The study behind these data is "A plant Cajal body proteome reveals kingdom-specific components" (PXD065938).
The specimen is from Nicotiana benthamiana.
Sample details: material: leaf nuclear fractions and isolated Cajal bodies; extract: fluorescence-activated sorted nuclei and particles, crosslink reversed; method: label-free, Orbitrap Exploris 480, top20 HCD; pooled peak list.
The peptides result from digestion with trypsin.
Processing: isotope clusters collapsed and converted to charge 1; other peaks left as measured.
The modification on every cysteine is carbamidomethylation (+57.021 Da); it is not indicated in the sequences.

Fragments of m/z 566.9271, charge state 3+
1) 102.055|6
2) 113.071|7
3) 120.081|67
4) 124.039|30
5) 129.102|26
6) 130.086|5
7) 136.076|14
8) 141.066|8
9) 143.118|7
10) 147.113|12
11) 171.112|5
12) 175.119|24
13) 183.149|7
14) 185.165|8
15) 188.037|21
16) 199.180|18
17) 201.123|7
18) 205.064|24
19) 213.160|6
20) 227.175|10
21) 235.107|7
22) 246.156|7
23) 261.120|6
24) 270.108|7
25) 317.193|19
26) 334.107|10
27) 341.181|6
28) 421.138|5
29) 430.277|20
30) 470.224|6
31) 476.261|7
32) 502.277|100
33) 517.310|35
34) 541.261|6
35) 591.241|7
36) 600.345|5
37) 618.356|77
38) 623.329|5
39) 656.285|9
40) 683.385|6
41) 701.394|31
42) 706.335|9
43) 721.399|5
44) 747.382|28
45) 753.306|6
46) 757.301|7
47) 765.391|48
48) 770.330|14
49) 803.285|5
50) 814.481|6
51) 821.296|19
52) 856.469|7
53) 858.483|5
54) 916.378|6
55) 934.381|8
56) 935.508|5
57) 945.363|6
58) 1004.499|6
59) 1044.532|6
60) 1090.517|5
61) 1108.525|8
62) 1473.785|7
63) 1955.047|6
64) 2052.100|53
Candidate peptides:
1) GM(ox)ESGIDDIM(ox)TSLAAR - 0.99
Calculated monoisotopic mass: 1697.7600 Da | Bond coverage: 12 of 15 | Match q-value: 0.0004 | Precursor neutral mass: 1697.759 Da
Fragment assignments: 175.119 y1, 246.156 y2, 317.193 y3, 430.277 y4, 517.310 y5, 618.356 y6, 765.391 y7, 1108.525 y10, 205.064 b2, 334.107 b3, 421.138 b4, 591.241 b6, 821.296 b8, 934.381 b9, 600.345 y6-H2O, 701.394 y7-CH4SO, 747.382 y7-H2O, 814.481 y8-CH4SO, 1044.532 y10-CH4SO, 1090.517 y10-H2O, 141.066 b2-CH4SO, 270.108 b3-CH4SO, 757.301 b8-CH4SO, 803.285 b8-H2O, 916.378 b9-H2O, 102.055 E immonium